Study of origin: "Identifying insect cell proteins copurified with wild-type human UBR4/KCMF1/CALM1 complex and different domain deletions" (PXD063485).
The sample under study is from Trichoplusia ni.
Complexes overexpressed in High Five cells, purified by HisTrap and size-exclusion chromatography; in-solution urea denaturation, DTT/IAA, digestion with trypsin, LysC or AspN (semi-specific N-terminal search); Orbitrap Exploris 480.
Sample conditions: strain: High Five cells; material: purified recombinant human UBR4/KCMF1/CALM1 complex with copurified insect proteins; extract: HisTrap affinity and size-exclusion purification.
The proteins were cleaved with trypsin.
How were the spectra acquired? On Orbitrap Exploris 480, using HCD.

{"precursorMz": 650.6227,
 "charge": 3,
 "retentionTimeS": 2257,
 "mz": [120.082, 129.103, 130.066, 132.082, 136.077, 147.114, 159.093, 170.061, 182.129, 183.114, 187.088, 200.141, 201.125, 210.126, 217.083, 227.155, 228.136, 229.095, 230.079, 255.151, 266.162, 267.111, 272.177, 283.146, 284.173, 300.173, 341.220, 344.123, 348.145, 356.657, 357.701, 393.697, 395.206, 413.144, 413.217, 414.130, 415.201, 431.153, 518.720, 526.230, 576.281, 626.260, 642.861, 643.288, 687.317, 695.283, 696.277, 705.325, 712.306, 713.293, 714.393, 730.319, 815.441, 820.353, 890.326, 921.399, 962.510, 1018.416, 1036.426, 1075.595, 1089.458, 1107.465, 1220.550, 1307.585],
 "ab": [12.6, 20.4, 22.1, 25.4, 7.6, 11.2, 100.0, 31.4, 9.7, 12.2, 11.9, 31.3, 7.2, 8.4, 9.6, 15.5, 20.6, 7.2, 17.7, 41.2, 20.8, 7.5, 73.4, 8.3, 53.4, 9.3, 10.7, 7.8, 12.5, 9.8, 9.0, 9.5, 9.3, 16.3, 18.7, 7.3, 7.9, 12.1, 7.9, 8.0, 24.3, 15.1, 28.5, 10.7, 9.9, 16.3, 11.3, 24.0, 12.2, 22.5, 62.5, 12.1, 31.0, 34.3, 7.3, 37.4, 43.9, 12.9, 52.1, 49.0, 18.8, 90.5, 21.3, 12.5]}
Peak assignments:
* 147.11 = y1 +K
* 284.17 = y2 +H
* 413.22 = y3 +E
* 576.28 = y4 +Y
* 705.33 = y5 +E
* 820.35 = y6 +D
* 921.40 = y7 +T
* 1036.43 = y8 +D
* 518.72 = y8++
* 1107.47 = y9 +A
* 1220.55 = y10 +L
* 1307.59 = y11 +S
* 300.17 = b2 +WL
* 415.20 = b3 +D
* 643.29 = b5 +NN
* 730.32 = b6 +S
* 129.10 = y1-H2O
* 266.16 = y2-H2O
* 395.21 = y3-H2O
* 687.32 = y5-H2O
* 1018.42 = y8-H2O
* 1089.46 = y9-H2O
* 626.26 = b5-NH3
* 712.31 = b6-H2O
* 713.29 = b6-NH3
* 272.18 = a2
* 183.11 = int SL-H2O
* 201.13 = int SL
* 217.08 = int DT
* 229.10 = int NN
* 230.08 = int DN
* 267.11 = int EH
* 344.12 = int DNN
* 431.15 = int DNNS
* 136.08 = imm(Y)
* 159.09 = imm(W)
Plausible peptides:
#1 WLDNNSLADTDEYEHK [firm]
Modifications: none | Chemical formula: C84H120N22O32 | Calculated mass: 1948.8439 Da | Error: +1.2 ppm | Share of listed intensity explained: 59% | Precursor neutral mass: 1948.846 Da